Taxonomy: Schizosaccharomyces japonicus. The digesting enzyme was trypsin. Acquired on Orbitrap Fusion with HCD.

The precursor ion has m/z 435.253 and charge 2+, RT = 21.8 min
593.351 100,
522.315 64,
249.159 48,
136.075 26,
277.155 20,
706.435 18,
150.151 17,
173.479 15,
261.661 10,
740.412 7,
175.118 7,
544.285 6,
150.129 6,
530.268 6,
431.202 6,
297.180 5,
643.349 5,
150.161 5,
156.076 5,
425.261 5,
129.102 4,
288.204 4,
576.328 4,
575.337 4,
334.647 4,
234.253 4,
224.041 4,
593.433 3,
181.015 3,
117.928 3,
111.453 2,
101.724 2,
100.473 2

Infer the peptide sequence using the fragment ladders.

For precursor m/z 435.253 and charge 2+: neutral mass 868.491 Da.

y ions read from the C-terminal end; the starting point is water plus a proton (19.018):
y1 175.118: +156.100 = R
y2 288.204: +113.086 = L/I
y3 425.261: +137.057 = H
y4 522.315: +97.054 = P
y5 593.351: +71.036 = A
y6 706.435: +113.084 = L/I
From: last y ion; to: whole peptide (MH+); difference: 163.06 = Y

YIAPHLR matches; calculated mass 868.492 Da. Telling L from I takes more than these masses.

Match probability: 0.99
Annotation: 136.075 -> imm(Y) | 175.118 -> y1 | 249.159 -> a2 | 261.661 -> y4 2+ | 277.155 -> b2 | 288.204 -> y2 | 297.180 -> y5 2+ | 425.261 -> y3 | 522.315 -> y4 | 576.328 -> y5-NH3 | 593.351 -> y5 | 706.435 -> y6